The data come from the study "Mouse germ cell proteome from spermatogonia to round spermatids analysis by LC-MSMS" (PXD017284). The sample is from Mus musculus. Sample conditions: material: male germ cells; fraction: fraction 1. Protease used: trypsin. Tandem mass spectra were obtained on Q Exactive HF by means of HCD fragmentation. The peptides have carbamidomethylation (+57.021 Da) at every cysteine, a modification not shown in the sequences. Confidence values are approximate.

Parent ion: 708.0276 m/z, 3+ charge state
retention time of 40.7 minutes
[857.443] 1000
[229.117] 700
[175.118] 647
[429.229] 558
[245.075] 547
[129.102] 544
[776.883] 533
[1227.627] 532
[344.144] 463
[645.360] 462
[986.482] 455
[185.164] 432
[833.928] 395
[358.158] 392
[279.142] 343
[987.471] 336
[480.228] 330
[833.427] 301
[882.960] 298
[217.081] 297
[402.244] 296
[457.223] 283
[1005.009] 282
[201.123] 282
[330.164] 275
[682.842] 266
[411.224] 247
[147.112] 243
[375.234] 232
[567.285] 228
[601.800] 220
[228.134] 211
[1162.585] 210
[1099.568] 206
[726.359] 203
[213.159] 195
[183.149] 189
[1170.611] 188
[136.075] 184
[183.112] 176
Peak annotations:
175.118 → y1 +R
402.244 → y3 +NI
645.360 → y5 +KD
857.443 → y7 +PD
429.229 → y7++
986.482 → y8 +E
1099.568 → y9 +I
1170.611 → y10 +A
1227.627 → y11 +G
682.842 → y12++ +H
726.359 → y13++ +S
776.883 → y14++ +T
833.427 → y15++ +I
882.960 → y16++ +V
229.117 → b2 +LN(+0.98)
358.158 → b3 +E
457.223 → b4 +V
201.123 → a2
330.164 → a3
185.164 → int(VI-CO)
213.159 → int(VI)
217.081 → int(N(+0.98)E-CO)
228.134 → int(NI)
245.075 → int(N(+0.98)E)
344.144 → int(N(+0.98)EV)
411.224 → int(AIEP)
833.928 → y15++ isotope
Candidate: LN(+0.98)EVITSHGAIEPDKDNIR
Posterior probability: 0.98
Lower-ranked matches: none found
Modifications: deamidation on N2 | Molecular formula: C90H148N26O33 | Calculated mass: 2121.0702 Da | Precursor error: -4.4 ppm | Share of listed intensity explained: 75% | Cleavages seen: 14 of 18 | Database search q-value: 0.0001 | Species: Mus musculus